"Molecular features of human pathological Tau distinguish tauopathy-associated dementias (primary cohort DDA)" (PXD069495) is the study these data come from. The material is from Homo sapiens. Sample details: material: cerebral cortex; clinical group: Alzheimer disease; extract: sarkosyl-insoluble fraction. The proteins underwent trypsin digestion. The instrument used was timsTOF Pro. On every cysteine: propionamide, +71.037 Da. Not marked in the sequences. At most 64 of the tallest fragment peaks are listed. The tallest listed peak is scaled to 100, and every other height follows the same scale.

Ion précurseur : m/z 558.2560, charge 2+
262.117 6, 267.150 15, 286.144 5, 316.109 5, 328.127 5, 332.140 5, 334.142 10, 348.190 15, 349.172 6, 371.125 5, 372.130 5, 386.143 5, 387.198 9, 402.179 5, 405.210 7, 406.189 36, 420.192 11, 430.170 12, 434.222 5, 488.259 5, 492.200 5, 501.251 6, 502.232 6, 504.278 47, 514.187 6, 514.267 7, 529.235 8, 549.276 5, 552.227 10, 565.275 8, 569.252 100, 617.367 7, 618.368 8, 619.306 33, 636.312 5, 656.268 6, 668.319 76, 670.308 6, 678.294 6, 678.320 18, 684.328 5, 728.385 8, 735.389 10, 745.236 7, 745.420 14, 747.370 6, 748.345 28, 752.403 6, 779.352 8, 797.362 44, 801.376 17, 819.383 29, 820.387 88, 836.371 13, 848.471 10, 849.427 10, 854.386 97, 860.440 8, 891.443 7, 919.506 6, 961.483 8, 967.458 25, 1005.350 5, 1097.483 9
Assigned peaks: 349.172 is y2+, 406.189 is y3+, 569.252 is y4+, 668.319 is y5+, 797.362 is y6+, 854.386 is y7+, 262.117 is b3+, 332.140 is y2-NH3+, 552.227 is y4-NH3+, 779.352 is y6-H2O+, 836.371 is y7-H2O+, 430.170 is b5-H2O+, 529.235 is b6-H2O+, 334.142 is FGE internal
Top hit: GGFGEVYGCR - 0.99
Modifications: only the fixed ones
Molecular formula: C48H70N14O15S
Calculated mass: 1114.4866 Da
Matched intensity: 42%
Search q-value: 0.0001